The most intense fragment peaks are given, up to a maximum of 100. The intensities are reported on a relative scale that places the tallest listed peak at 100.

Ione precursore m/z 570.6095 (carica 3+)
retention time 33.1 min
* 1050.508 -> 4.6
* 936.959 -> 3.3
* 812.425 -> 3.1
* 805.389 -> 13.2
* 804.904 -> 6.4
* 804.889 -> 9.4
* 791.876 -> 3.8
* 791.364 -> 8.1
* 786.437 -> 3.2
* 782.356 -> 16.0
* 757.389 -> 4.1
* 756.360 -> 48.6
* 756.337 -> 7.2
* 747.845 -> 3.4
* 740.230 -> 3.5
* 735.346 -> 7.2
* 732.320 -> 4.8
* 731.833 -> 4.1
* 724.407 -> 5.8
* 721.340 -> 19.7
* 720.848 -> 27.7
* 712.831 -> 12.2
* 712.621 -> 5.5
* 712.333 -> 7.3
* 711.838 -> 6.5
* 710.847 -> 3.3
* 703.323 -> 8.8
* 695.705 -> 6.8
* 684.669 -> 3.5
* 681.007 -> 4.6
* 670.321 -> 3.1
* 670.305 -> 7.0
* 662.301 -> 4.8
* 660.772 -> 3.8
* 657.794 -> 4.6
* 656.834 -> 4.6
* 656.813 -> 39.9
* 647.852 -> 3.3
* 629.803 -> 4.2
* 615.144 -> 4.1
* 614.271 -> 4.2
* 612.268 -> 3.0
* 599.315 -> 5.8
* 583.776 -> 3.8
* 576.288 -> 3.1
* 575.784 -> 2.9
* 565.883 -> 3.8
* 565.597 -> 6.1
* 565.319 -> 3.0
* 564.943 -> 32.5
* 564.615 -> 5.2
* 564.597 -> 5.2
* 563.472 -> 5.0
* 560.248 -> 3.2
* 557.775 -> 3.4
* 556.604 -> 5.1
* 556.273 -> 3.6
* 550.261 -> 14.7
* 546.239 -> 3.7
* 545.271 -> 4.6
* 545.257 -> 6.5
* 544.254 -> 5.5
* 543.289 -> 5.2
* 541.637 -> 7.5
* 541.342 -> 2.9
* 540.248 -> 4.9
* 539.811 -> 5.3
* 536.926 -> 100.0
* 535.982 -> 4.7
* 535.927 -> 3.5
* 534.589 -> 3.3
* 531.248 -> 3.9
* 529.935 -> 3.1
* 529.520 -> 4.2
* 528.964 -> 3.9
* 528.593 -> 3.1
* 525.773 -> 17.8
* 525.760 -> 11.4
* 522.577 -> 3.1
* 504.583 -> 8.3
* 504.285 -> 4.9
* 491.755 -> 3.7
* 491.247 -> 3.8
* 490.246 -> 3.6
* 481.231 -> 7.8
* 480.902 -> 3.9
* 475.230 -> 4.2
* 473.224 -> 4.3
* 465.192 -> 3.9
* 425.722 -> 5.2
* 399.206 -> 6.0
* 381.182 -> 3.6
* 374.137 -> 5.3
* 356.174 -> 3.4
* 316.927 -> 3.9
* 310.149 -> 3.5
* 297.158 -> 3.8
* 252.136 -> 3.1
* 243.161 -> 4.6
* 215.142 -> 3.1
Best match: TPAQFDAEELRAAM(diox)K
Conf.: good
Backbone bonds with an ion: 12 of 14
Neutral mass: 1708.807 Da
Residues the ladder does not order: E9-R11
Peaks accounted for: {"b3-H2O": 252.136, "internal PAQ": 297.158, "y2": 310.149, "y3": 381.182, "y7++": 425.722, "y8++": 490.246, "y9++": 525.760, "y14+++": 536.926, "b5": 545.271, "precursor-H2O+++": 564.615, "precursor-NH3+++": 564.943, "b11++": 629.803, "y11++": 656.813, "y12-H2O++": 711.838, "y12-NH3++": 712.333, "y12-NH3++ isotope": 712.831, "y12++": 720.848, "y13-NH3++": 747.845, "y13++": 756.360, "b14++": 782.356, "y14++": 804.889, "y14++ isotope": 805.389, "y9": 1050.508}

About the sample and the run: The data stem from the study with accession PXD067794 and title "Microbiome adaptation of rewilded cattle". The analysed material came from Bos taurus. The study examines the gut microbiome of a herd of rewilded cattle foraging on forest plants, grasses and seaweeds, using metagenomics, metaproteomics and plant DNA sequencing. Faecal samples from one collection period were analysed by metaproteomics to see which forages are digested and how microbial functions look. Microbial cells washed off faeces with tert-butanol/Tween buffer, bead-beaten in SDS lysis buffer, cleaned by SDS-PAGE, in-gel trypsin digestion; nano-LC-MS/MS on a timsTOF Pro. Recorded for this sample: material: feces; setting: rewilded free-ranging herd, forest and coastal foraging; extract: microbial cell protein, in-gel tryptic digest. Digestion enzyme: trypsin. Acquired on timsTOF Pro.